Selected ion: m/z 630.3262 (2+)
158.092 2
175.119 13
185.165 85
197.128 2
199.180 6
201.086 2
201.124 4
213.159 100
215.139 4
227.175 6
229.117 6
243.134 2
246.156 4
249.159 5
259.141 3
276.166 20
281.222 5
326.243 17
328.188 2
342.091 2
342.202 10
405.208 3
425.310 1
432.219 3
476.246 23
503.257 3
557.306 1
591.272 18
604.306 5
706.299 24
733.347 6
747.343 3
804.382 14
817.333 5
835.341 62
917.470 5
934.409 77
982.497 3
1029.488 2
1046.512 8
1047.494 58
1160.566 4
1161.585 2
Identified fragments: 158.09 [y_1-NH3+]; 175.12 [y_1+]; 185.17 [a_2+]; 199.18 [internal LI-CO]; 201.09 [internal AE]; 201.12 [internal VE-CO]; 213.16 [b_2+]; 227.18 [internal LI]; 229.12 [internal VE]; 259.14 [y_2-NH3+]; 276.17 [y_2+]; 326.24 [b_3+]; 342.20 [internal IVE]; 405.21 [y_3+]; 425.31 [b_4+]; 476.25 [y_4+]; 591.27 [y_5+]; 706.30 [y_6+]; 817.33 [y_7-H2O+]; 835.34 [y_7+]; 934.41 [y_8+]; 1029.49 [y_9-H2O+]; 1047.49 [y_9+]
Candidates:
1. VLIVEDDAETR | confident
Molecular formula: C53H90N14O21
Calculated monoisotopic mass: 1258.6405 Da
Precursor error: -2.1 ppm
Share of listed intensity explained: 87%
Bonds covered: 9 of 10
Organism: Ruegeria pomeroyi
Measured neutral mass: 1258.638 Da
Order not fixed by the main ion series: V1-L2

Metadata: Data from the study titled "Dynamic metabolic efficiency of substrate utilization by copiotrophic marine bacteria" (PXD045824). Organisms in this study: Alteromonas macleodii and Ruegeria pomeroyi DSS-3. Conditions of this sample: strain: DSS-3; material: cells; medium: acetate. The sample was digested using trypsin. Source instrument: Orbitrap Fusion.